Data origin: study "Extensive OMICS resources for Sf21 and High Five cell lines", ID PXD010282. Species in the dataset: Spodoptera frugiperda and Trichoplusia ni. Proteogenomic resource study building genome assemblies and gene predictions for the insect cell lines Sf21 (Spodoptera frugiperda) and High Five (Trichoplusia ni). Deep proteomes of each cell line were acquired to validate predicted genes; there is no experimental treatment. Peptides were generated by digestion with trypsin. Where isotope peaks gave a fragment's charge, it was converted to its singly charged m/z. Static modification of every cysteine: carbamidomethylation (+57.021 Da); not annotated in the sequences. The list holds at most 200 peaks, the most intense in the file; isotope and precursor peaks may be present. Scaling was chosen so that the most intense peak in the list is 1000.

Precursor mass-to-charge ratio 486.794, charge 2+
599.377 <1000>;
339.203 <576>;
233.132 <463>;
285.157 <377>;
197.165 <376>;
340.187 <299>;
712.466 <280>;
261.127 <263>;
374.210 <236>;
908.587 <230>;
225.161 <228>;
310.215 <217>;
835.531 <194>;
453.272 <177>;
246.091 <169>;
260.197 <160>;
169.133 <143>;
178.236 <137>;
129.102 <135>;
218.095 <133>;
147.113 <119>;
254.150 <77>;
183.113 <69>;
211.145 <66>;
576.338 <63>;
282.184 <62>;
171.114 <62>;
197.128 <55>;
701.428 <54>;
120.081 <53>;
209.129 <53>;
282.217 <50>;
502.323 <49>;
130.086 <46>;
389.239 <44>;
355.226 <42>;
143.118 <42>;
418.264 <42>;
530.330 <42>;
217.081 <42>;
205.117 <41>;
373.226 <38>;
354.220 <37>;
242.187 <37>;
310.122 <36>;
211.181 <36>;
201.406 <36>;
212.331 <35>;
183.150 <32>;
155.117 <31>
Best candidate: M[+15.9949]LLPLELK
Certainty: high, 99%
Next best: none in contention
Modifications: oxidation on M1
Share of listed intensity explained: 49%
Backbone bonds with an ion: 6 of 7
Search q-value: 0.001
Order not fixed by the main ion series: M1-L2
Peak labels:
129.102 → y1-H2O
130.086 → y1-NH3
147.113 → y1
197.128 → b2-CH4SO
233.132 → a2
242.187 → y2-H2O
260.197 → y2
261.127 → b2
310.215 → b3-CH4SO
340.187 → int PLE
374.210 → b3
389.239 → y3
453.272 → int LPLE
502.323 → y4
599.377 → y5
712.466 → y6